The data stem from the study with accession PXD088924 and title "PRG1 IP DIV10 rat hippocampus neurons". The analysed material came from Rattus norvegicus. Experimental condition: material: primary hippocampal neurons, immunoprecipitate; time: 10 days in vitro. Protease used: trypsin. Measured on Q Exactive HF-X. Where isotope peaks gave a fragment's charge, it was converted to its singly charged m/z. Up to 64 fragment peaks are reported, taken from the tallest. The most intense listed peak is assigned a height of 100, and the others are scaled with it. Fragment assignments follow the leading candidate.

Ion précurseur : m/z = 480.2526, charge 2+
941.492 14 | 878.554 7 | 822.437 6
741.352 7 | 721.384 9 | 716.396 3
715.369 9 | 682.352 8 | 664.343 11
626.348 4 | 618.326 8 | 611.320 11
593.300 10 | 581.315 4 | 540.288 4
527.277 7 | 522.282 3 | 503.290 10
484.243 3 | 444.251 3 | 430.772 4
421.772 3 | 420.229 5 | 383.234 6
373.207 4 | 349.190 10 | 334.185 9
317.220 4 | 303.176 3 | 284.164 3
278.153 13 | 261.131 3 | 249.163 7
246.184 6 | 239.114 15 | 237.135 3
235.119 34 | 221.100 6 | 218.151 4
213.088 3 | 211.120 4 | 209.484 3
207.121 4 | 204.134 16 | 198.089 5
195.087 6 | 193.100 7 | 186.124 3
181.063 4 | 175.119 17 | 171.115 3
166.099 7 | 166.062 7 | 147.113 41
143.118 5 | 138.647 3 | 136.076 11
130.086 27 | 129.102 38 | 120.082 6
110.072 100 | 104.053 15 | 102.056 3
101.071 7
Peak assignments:
- y1, 147.113
- y2, 278.153
- y3, 349.190
- y4, 420.229
- y7, 721.384
- y8, 822.437
- b2, 239.114
- b6, 611.320
- b7, 682.352
- y1-H2O, 129.102
- y1-NH3, 130.086
- y2-NH3, 261.131
- b6-H2O, 593.300
- b7-H2O, 664.343
- a2, 211.120
- internal STLA, 373.207
- immonium M, 104.053
- immonium H, 110.072
Likeliest peptide: HTSTLAAMK
Estimated confidence: 99%
PTMs: none
Calculated monoisotopic mass: 958.4906 Da
Share of listed intensity explained: 53%
Bonds covered: 6 of 8
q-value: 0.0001
Precursor neutral mass: 958.491 Da
Order not shown by the fragments: S3-L5